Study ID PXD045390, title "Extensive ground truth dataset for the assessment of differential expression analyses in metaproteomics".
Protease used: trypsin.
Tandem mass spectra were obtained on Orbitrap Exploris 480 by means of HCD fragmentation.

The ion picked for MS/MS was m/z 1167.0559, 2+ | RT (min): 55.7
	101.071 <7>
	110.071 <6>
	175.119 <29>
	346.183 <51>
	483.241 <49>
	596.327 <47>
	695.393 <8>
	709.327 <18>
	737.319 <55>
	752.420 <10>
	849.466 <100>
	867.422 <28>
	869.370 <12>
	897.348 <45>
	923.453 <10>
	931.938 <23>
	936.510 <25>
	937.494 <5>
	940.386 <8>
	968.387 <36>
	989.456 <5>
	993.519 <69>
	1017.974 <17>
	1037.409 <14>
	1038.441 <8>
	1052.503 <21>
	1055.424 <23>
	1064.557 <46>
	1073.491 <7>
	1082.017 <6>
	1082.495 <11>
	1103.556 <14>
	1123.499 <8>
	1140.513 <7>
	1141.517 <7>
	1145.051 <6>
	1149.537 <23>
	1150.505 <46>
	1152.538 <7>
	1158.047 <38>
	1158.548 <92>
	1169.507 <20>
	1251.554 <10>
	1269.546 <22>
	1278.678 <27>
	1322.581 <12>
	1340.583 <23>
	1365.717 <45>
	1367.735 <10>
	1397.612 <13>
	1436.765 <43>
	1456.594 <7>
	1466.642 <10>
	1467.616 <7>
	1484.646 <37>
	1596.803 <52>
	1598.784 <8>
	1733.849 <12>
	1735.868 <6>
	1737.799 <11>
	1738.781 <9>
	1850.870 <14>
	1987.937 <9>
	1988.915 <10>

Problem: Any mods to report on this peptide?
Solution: Yes, modified as follows: carbamidomethylation on C8.

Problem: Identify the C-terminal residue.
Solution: R (arginine).

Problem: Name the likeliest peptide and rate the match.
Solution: GLQGDEHC[Carbamidomethyl]ASITAGSPGVLHGNR 99%

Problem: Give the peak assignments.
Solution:
* 101.071 = imm Q
* 110.071 = imm H
* 175.119 = y1+
* 346.183 = y3+
* 483.241 = y4+
* 596.327 = y5+
* 695.393 = y6+
* 709.327 = a7+
* 737.319 = b7+
* 752.420 = y7+
* 849.466 = y8+
* 867.422 = y17++
* 897.348 = b8+
* 923.453 = y18-NH3++
* 931.938 = y18++
* 936.510 = y9+
* 968.387 = b9+
* 989.456 = y19++
* 993.519 = y10+
* 1017.974 = y20++
* 1037.409 = b10-H2O+
* 1055.424 = b10+
* 1064.557 = y11+
* 1073.491 = y21-NH3++
* 1082.017 = y21++
* 1150.505 = b11-H2O+
* 1158.047 = precursor-H2O++
* 1158.548 = precursor-NH3++
* 1251.554 = b12-H2O+
* 1269.546 = b12+
* 1278.678 = y13+
* 1322.581 = b13-H2O+
* 1340.583 = b13+
* 1365.717 = y14+
* 1397.612 = b14+
* 1436.765 = y15+
* 1466.642 = b15-H2O+
* 1467.616 = b15-NH3+
* 1484.646 = b15+
* 1596.803 = y16+
* 1733.849 = y17+
* 1737.799 = b18+
* 1850.870 = b19+
* 1987.937 = b20+

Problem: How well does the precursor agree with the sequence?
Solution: Error -0.3 ppm vs. calculated m/z 1167.0562.

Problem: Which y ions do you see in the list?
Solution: y1, y3, y4, y5, y6, y7, y8, y9, y10, y11, y13, y14, y15, y16, y17, y18, y19, y20 and y21.

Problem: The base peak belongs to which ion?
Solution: m/z 849.466 is y8+: the last 8 residues (PGVLHGNR), charge 1+.